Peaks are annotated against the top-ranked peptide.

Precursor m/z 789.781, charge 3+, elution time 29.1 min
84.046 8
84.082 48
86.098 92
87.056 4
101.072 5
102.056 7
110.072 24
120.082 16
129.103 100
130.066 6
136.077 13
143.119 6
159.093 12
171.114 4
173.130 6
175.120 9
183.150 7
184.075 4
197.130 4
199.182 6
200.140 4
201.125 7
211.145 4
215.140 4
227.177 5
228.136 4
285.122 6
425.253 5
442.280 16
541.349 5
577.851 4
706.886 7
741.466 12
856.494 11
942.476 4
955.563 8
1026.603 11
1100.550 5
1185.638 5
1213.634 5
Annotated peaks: 175.120 = y1 +R, 442.280 = y4 +PIG, 541.349 = y5 +V, 741.466 = y7 +SL, 856.494 = y8 +D, 955.563 = y9 +V, 1026.603 = y10 +A, 577.851 = y11 2+ +K, 201.125 = b2 +IS, 942.476 = b8, 1100.550 = b10 +TG, 1213.634 = b11 +I, 706.886 = b13 2+ +KA, 425.253 = y4-NH3, 173.130 = a2, 1185.638 = a11, 143.119 = internal GI-CO, 171.114 = internal GI, 183.150 = internal PI-CO, 197.130 = internal VP, 200.140 = internal KA, 211.145 = internal PI, 84.046 = imm. E-H2O, 84.082 = imm. K-NH3, 86.098 = imm. L/I, 102.056 = imm. E
Candidate peptides:
- ISVREPMQ[Deamidated]TGIKAVDSLVPIGR: strong, 90%
Formula: C103H179N29O32S; Monoisotopic mass: 2366.2992 Da; Backbone bonds with an ion: 11 of 21; Precursor neutral mass: 2366.321 Da; Residues whose order the peaks leave open: I1-S2, V3-Q8, T9-G10, S16-L17, P19-G21

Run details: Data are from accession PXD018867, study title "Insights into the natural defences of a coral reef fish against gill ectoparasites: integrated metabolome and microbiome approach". Recorded for this sample: material: gill mucus. Digested with trypsin. For these measurements the instrument was Q Exactive and fragmentation was done by HCD.